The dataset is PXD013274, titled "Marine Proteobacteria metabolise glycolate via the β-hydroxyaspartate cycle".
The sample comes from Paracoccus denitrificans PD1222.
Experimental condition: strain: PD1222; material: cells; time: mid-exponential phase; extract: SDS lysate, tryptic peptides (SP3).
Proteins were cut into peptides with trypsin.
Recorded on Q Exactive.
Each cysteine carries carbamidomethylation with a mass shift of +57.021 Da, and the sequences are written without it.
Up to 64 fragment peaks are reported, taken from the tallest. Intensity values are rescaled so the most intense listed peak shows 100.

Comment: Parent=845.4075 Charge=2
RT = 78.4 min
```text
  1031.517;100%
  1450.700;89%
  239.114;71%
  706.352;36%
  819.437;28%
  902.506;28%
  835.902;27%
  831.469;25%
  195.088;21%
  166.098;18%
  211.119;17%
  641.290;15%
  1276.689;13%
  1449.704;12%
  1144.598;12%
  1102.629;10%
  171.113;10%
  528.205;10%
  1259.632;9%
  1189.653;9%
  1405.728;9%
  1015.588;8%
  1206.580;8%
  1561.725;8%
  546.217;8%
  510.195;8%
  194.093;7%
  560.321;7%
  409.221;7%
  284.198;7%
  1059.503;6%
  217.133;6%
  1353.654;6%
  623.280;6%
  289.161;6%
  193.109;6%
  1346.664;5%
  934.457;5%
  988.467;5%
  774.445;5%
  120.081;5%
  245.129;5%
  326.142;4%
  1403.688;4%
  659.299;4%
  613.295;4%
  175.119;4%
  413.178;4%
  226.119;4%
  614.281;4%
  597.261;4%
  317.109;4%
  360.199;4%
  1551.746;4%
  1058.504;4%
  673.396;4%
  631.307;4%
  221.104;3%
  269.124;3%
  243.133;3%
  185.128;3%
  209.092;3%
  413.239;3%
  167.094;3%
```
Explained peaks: 175.119 y1, 409.221 y3, 706.352 y6, 819.437 y7, 934.457 y8, 1031.517 y9, 1144.598 y10, 1259.632 y11, 1346.664 y12, 1403.688 y13, 1561.725 y15, 546.217 b7, 659.299 b8, 245.129 y2-NH3, 269.124 b4-H2O, 326.142 b5-H2O, 413.178 b6-H2O, 528.205 b7-H2O, 641.290 b8-H2O, 631.307 a8, 317.109 internal-GGSD, 120.081 imm. F
Hits:
* AGTGGSDLPDLPAEFSR (prob. 99%)
Molecular formula: C72H112N20O27
Calculated mass: 1688.8006 Da
Precursor mass error: -0.1 ppm
Backbone bonds with an ion: 11 of 16
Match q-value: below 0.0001
Protein's organism: Paracoccus denitrificans
Another precursor seems to contribute: VAIESSSLAGTISLAGGR (2+, m/z 844.96): 171.113 b2, 284.198 b3, 289.161 y3, 360.199 y4, 413.239 b4, 673.396 y7, 774.445 y8, 831.469 y9, 902.506 y10, 1015.588 y11, 1102.629 y12, 1189.653 y13, 1276.689 y14, 1405.728 y15